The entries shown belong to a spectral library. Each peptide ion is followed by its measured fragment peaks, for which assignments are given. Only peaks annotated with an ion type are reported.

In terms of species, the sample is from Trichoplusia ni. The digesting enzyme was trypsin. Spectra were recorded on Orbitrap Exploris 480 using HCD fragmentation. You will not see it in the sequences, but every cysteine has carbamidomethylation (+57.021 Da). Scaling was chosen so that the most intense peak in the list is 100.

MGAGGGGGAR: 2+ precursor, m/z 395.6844
659.327/100.0 y9
531.267/64.1 y7
189.071/48.8 b2
602.305/33.7 y8
474.245/23.1 y6
417.223/12.2 y5
260.108/11.7 b3
161.075/10.8 a2
175.120/7.7 y1
129.067/6.9 internal GA
360.201/4.8 y4
514.238/4.4 y7-NH3
642.299/3.7 y9-NH3
158.094/3.1 y1-NH3
186.089/2.8 internal GAG
457.218/2.4 y6-NH3
400.196/2.2 y5-NH3
303.180/2.2 y3
286.153/2.1 y3-NH3
585.278/2.0 y8-NH3
237.626/1.9 y6^2+
243.111/1.7 internal GAGG
266.137/1.7 y7^2+
229.131/1.6 y2-NH3
387.176/1.6 precursor-NH3^2+
343.176/1.5 y4-NH3
157.110/1.2 y1-H2O
317.130/1.1 b4
209.116/1.1 y5^2+
Confidence: 99%

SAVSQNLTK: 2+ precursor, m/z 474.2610
690.383/100.0 y6
131.083/82.0 a2
159.078/65.0 b2
789.453/48.1 y7
129.103/24.3 y1-H2O
248.162/17.6 y2
330.143/15.1 internal SQN
216.099/13.1 internal SQ
147.114/13.0 y1
603.350/11.9 y5
141.067/10.5 b2-H2O
130.087/9.4 y1-NH3
361.248/8.3 y3
443.229/6.6 internal SQNL
228.137/6.4 internal NL
586.327/6.3 y5-NH3
258.147/6.0 b3
672.369/5.5 y6-H2O
187.109/5.1 internal VS
159.114/4.6 internal VS-CO
771.442/3.9 y7-H2O
215.141/3.7 internal LT
243.110/3.6 internal QN
673.361/3.6 y6-NH3
Confidence: 99%

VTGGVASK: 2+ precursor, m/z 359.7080
619.345/100.0 y7
518.297/77.6 y6
173.130/56.7 a2
305.184/44.4 y3
234.146/30.0 y2
201.124/19.8 b2
461.275/17.6 y5
214.120/17.1 internal GGV
287.174/12.8 y3-H2O
129.103/11.2 y1-H2O
315.169/9.4 b4
285.158/9.2 internal GGVA
216.099/7.0 internal TGG
147.114/6.9 y1
216.136/6.9 y2-H2O
601.334/4.9 y7-H2O
159.078/4.9 internal TG
130.087/4.4 y1-NH3
240.137/4.1 b3-H2O
404.257/3.9 y4
131.082/3.6 internal TG-CO
183.114/3.5 b2-H2O
500.285/3.5 y6-H2O
Confidence: 99%

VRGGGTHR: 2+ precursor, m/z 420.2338
175.120/100.0 y1
584.294/74.1 y6
411.722/60.6 precursor-NH3^2+
665.352/41.9 b7
637.357/36.1 a7
239.152/34.6 b2-NH3
723.369/27.8 y7-NH3
528.292/20.4 b6
362.188/19.3 y7-NH3^2+
411.230/16.0 precursor-H2O^2+
158.093/13.3 y1-NH3
370.701/11.1 y7^2+
256.178/9.9 b2
500.298/8.8 a6
567.267/6.7 y6-NH3
333.180/6.7 b7^2+
510.282/6.4 b6-H2O
527.271/6.2 y5
312.179/4.6 y2
295.153/4.2 y2-NH3
292.649/3.8 y6^2+
566.286/3.6 y6-H2O
157.109/3.1 y1-H2O
427.244/2.9 b5
470.250/2.6 y4
647.342/2.5 b7-H2O
Confidence: 99%

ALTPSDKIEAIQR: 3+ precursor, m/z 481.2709
157.135/100.0 a2
578.828/97.4 y10^2+
616.347/74.0 y5
386.219/57.3 y10^3+
487.304/50.4 y4
729.432/49.7 y6
530.298/49.3 y9^2+
185.130/44.5 b2
Confidence: 99%

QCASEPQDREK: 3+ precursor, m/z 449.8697
772.400/100.0 y6
386.703/87.1 y6^2+
147.114/43.4 y1
547.290/40.5 y4
530.259/38.7 y9^2+
272.072/37.7 b2-NH3
129.103/32.6 y1-H2O
442.219/31.9 y7-H2O^2+
675.344/30.2 y5
558.203/24.4 b5-H2O
494.740/23.4 y8^2+
658.322/17.8 y5-NH3
377.698/15.6 y6-H2O^2+
130.087/14.9 y1-NH3
429.157/14.8 b4-H2O
216.634/11.2 y3^2+
133.044/9.6 immonium C(cam)
432.259/9.3 y3
601.256/9.1 b10^2+
Confidence: 99%